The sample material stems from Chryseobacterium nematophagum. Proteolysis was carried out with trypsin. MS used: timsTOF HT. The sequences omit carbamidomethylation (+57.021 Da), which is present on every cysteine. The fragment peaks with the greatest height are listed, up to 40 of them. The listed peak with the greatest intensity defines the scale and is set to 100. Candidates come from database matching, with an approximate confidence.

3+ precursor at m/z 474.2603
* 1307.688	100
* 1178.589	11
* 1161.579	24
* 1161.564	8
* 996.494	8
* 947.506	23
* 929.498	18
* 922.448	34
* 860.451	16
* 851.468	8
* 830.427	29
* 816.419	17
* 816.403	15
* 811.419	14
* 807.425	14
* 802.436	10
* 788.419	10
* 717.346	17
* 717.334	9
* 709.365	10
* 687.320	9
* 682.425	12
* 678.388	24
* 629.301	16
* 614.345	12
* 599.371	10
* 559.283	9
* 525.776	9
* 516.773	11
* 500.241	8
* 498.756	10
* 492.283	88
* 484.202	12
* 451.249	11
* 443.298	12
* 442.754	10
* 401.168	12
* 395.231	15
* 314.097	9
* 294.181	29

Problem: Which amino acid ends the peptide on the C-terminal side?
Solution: Lysine, i.e. K.

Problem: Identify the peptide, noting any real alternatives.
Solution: IKEKDESVPTFK
Confidence in the match: 99%
Alternative assignments: none found

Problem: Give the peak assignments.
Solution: 294.181 [y2+ +FK], 395.231 [y3+ +T], 492.283 [y4+ +P], 678.388 [y6+ +SV], 807.425 [y7+ +E], 922.448 [y8+ +D], 525.776 [y9++ +K], 1307.688 [y11+ +KE], 614.345 [b5+], 830.427 [b7+ +ES], 929.498 [b8+ +V], 516.773 [y9-H2O++], 1161.579 [y10-H2O+], 802.436 [a7+]

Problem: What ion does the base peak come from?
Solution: It is y11+ at m/z 1307.688: the last 11 residues (KEKDESVPTFK), charge 1+.

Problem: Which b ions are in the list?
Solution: b5, b7 and b8.